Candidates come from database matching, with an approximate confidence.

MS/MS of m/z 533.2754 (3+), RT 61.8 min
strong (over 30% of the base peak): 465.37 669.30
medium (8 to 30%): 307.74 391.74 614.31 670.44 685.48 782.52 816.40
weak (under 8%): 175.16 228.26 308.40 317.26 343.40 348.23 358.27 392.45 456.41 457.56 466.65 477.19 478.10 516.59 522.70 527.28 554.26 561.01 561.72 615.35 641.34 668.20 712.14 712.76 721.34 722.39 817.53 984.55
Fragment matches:
ion	m/z
y_5^2	307.74
y_6^2	343.40
b_2	358.27
y_7^2	391.74
y_8-H2O^2	456.41
y_8^2	465.37
y_4	477.19
y_4 iso1	478.10
parent-H2O^3	527.28
b_4	554.26
y_5	614.31
y_5 iso1	615.35
b_5	669.30
b_5 iso1	670.44
y_6	685.48
y_7	782.52
b_6	816.40
b_6 iso1	817.53
b_8	984.55
Best candidate: [TMT6plex]-AGPVDFPAHC[Carbamidomethyl]AAR
Est. probability: 0.99
PTMs: a TMT 6/10/11-plex tag on the N-terminus and carbamidomethylation on C10; Molecular formula: C67[13C]4H109N20[15N]O19S; Error: +0.6 ppm; Intensity explained: 91%; Bond coverage: 7 of 12; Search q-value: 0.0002; Protein: Narbonolide/10-deoxymethynolide synthase PikA1 (PAPYR_8948, A0ABQ8U9J5)

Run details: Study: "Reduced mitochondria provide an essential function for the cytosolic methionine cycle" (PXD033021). The sample under study is from Paratrimastix pyriformis. The sample: material: cells; tmt channels: differential centrifugation subcellular fractions (LOPIT). Peptides were produced with trypsin as the protease. Instrument: Orbitrap Fusion, CID. Fragment masses are of low resolution, good to about 0.5 m/z.